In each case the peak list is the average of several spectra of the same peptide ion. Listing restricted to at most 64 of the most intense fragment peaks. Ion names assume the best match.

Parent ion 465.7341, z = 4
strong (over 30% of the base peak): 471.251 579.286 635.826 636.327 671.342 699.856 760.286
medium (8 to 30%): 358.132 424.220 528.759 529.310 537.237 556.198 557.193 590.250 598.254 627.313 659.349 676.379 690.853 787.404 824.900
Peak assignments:
579.286: y9 2+
699.856: y12 2+
471.251: y7 2+
636.327: y10 2+ iso1
635.826: y10 2+
671.342: y11 2+
424.220: y10 3+
787.404: y6-NH3
528.759: y8 2+
690.853: y12-H2O 2+
529.310: y4
659.349: y5-NH3
676.379: y5
590.250: b6
627.313: y10-NH3 2+
824.900: y14 2+
Best match: NPSYGALTDHQFTRPR
Probability: 99%
PTMs: none
Elemental formula: C81H122N26O25
Share of listed intensity explained: 77%
Bonds covered: 9 of 15
From protein: Methylenetetrahydrofolate reductase (NADH) 1 (Q9SE94)
Protein's organism: Zea mays
Residues whose order the peaks leave open: N1-P2, S3-Y4, H10-Q11, T13-R16

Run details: The sample material stems from Zea mays. Fragmented by CID.